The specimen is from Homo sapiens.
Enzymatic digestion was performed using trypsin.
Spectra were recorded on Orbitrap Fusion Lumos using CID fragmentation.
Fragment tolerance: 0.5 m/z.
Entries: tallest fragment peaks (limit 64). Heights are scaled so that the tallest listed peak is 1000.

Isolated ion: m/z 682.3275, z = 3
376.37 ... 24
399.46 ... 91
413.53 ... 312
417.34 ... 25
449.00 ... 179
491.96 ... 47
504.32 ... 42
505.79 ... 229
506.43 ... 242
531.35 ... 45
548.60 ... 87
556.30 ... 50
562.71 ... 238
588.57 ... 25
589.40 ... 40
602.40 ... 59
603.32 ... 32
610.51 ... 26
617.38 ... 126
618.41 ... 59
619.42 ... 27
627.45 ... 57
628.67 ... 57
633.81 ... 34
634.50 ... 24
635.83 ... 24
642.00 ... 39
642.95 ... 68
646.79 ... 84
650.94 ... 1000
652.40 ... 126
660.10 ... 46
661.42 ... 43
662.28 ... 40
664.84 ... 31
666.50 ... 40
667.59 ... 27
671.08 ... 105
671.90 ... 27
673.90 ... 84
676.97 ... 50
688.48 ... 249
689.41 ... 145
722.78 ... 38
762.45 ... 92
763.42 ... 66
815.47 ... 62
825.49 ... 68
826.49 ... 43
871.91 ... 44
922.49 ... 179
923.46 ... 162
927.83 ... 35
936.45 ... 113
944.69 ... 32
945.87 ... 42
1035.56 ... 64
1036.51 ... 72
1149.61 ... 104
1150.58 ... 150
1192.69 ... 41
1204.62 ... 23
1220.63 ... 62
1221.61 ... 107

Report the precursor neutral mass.
Mass (neutral) 2043.961 Da, computed as (m/z − 1.00728) × 3.

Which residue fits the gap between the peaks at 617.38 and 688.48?
Subtraction gives 71.10, which matches the residue mass of alanine (A) (71.04).

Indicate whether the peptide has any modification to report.
Yes; a TMT 6/10/11-plex tag on the N-terminus, carbamidomethylation on C1, carbamidomethylation on C9 and carbamidomethylation on C10.

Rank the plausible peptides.
[+229.1629]-C[+57.0215]NLAHANLC[+57.0215]C[+57.0215]ANLER [near certain]

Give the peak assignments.
413.53: b5^2 | 417.34: y3 | 449.00: b6^2 | 504.32: b2 | 505.79: b7^2 | 531.35: y4 | 562.71: b8^2 | 589.40: a3 | 602.40: y5 | 617.38: b3 | 618.41: b3 13C | 688.48: b4 | 689.41: b4 13C | 762.45: y6 | 825.49: b5 | 826.49: b5 13C | 922.49: y7 | 1035.56: y8 | 1149.61: y9 | 1220.63: y10

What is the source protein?
BTB/POZ domain-containing protein KCTD9 (KCTD9, Q7L273), residues 248 to 262.

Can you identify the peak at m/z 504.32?
The ion observed at m/z 504.32 is b2. It represents the first 2 residues (CN), charge 1+.